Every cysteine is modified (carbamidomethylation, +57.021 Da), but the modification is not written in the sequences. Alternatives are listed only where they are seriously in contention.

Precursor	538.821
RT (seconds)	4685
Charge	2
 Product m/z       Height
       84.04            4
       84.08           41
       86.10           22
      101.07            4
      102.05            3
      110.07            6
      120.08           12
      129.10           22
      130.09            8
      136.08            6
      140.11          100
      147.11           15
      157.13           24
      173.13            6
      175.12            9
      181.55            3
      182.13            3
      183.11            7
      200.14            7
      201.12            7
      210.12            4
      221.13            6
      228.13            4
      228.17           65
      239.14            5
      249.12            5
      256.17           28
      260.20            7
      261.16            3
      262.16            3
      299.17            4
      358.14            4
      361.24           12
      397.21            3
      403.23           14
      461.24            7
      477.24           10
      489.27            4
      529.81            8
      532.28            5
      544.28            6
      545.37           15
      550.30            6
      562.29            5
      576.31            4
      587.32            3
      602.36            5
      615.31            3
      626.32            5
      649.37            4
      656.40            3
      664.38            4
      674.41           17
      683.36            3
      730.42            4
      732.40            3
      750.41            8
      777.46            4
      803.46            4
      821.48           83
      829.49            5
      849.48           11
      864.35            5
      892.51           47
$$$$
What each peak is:
147.11 → y(1) +K
260.20 → y(2) +L
361.24 → y(3) +T
545.37 → y(4) +K[+56.0262]
674.41 → y(5) +E
821.48 → y(6) +F
892.51 → y(7) +A
256.17 → b(2) +K[+56.0262]A
403.23 → b(3) +F
532.28 → b(4) +E
129.10 → y(1)-H2O
130.09 → y(1)-NH3
656.40 → y(5)-H2O
803.46 → y(6)-H2O
239.14 → b(2)-NH3
157.13 → a(1)
228.17 → a(2)
461.24 → FEK[+56.0262] internal
562.29 → FEK[+56.0262]T internal
84.04 → Imm-E-H2O
84.08 → Imm-K-NH3
86.10 → Imm-L/I
102.05 → Imm-E
120.08 → Imm-F
Candidate sequences:
  K[+56.0262]AFEK[+56.0262]TLK: 90%
Molecular formula: C51H85N11O14 | Calculated monoisotopic mass: 1075.6277 Da | Explained intensity: 61% | Backbone bonds with an ion: 7 of 7 | Precursor neutral mass: 1075.627 Da | Stretches of unproven order: none

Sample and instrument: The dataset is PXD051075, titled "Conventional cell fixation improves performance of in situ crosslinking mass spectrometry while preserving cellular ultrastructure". The study's record names Escherichia coli and Homo sapiens. Proteolysis: trypsin. Tandem mass spectra were obtained on Orbitrap Eclipse by means of HCD fragmentation.